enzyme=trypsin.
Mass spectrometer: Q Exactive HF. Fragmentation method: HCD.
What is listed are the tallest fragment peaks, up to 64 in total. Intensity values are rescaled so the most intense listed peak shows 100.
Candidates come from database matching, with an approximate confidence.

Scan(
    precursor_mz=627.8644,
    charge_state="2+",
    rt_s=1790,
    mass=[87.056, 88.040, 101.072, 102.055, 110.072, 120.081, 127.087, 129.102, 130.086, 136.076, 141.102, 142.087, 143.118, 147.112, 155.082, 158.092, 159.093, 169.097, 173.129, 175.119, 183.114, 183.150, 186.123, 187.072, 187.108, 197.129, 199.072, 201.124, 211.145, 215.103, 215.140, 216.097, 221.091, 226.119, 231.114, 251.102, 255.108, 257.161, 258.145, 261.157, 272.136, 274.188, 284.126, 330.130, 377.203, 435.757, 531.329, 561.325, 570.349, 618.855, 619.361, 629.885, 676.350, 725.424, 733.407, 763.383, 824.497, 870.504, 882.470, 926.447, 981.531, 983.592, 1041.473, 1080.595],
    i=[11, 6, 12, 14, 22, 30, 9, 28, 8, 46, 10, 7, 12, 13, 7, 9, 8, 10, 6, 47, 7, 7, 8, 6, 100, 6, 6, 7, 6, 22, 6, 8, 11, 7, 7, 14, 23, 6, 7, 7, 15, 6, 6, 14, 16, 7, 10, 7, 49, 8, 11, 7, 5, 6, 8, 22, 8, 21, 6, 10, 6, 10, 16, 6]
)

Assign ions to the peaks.
175.119 = y1 | 274.188 = y2 | 531.329 = y5 | 870.504 = y8 | 435.757 = y8++ | 983.592 = y9 | 570.349 = y10++ | 272.136 = b2 | 882.470 = b8 | 981.531 = b9 | 1080.595 = b10 | 158.092 = y1-NH3 | 257.161 = y2-NH3 | 255.108 = b2-NH3 | 88.040 = a1 | 618.855 = precursor-H2O++ | 258.145 = int. SAV | 102.055 = imm. E | 619.361 = precursor-H2O++ 13C

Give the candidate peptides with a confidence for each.
DRLPLESAVVR
Estimated confidence: high

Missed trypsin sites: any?
The enzyme failed to cut after R2, giving a count of 1.

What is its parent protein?
DNA excision repair protein ERCC-5 (ERCC5, P28715), residues 499 to 509.